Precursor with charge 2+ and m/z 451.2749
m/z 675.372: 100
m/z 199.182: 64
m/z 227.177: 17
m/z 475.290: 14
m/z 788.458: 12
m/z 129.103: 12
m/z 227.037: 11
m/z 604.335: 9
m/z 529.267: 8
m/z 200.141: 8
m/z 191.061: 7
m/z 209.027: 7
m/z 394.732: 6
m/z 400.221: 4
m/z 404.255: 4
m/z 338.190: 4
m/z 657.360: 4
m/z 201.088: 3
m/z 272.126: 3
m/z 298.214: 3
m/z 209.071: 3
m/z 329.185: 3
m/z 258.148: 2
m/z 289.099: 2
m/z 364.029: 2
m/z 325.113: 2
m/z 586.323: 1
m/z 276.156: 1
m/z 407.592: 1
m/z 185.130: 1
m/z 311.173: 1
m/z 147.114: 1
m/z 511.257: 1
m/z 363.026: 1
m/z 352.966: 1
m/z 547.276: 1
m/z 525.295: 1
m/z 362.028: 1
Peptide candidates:
- LIAEAKEK [confident]
Calculated monoisotopic mass: 900.5280 Da | Cleavages seen: 7 of 7 | Protein: Periodic tryptophan protein 1 homolog (PWP1, Q13610) | Protein positions: 35-42 | Protein's organism: Homo sapiens | Neutral mass: 900.535 Da | Order not fixed by the main ion series: none
Peak assignments:
- 147.11: y1
- 276.16: y2
- 404.26: y3
- 475.29: y4
- 604.34: y5
- 675.37: y6
- 338.19: y6^2
- 788.46: y7
- 394.73: y7^2
- 227.18: b2
- 298.21: b3
- 129.10: y1-H2O
- 258.15: y2-H2O
- 586.32: y5-H2O
- 657.36: y6-H2O
- 329.19: y6-H2O^2
- 199.18: a2
- 185.13: internal IA
- 200.14: internal AK
- 201.09: internal AE
- 272.13: internal AEA
- 400.22: internal AEAK

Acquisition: Sample species: Homo sapiens. Proteolysis was carried out with trypsin. Precursors were fragmented using HCD.